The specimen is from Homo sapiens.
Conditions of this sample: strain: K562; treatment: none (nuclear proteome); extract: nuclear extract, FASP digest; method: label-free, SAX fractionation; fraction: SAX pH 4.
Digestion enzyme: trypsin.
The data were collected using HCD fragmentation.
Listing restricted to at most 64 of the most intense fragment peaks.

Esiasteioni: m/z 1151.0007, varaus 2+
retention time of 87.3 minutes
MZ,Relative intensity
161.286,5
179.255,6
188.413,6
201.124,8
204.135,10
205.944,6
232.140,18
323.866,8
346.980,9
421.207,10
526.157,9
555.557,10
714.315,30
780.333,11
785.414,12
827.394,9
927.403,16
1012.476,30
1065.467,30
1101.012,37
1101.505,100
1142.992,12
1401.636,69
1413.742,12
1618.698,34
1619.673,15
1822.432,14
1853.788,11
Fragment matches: {"y2": 204.14, "y7": 714.32, "y8": 827.39, "y10": 1012.48, "y13": 1401.64, "y15": 1618.70}
Rank 1: GN(+0.98)LYSFGC(+57.02)PEYGQLGHNSDGK - moderate, 70%; else GNLYSFGC(+57.02)PEYGQLGHNSDGK isolated at M+1 - very weak, 20%
Either deamidation, or the instrument picked a heavier isotope.
Protein match: Protein RCC2 (RCC2, Q9P258) | Location: 273-293 | Observed mass: 2299.987 Da